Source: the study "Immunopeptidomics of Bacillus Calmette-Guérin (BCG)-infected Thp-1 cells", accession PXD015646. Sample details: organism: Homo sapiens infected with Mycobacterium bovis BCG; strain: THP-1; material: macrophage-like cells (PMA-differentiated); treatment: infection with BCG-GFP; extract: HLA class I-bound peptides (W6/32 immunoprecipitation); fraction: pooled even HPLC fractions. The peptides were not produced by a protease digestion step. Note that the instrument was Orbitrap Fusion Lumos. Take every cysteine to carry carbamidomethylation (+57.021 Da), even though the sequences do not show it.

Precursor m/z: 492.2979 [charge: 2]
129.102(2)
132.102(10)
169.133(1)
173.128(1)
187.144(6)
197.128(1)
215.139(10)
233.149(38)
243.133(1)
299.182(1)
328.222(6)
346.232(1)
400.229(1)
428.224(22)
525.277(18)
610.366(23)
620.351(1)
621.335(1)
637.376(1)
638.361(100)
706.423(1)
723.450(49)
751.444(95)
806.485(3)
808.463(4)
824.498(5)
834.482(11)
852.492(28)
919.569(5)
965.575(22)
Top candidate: RAAEPLLTL
Est. probability: 0.99
Error: +0.1 ppm
Explained intensity: 90%
Backbone bonds with an ion: 6 of 8
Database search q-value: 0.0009
Protein match: Ribosome quality control complex subunit NEMF (NEMF, O60524)
Assignments: 132.102 y1 | 215.139 y2-H2O | 233.149 y2 | 299.182 b3 | 328.222 y3-H2O | 346.232 y3 | 400.229 a4 | 428.224 b4 | 525.277 b5 | 610.366 a6 | 620.351 b6-H2O | 621.335 b6-NH3 | 638.361 b6 | 723.450 a7 | 751.444 b7 | 824.498 a8 | 834.482 b8-H2O | 852.492 b8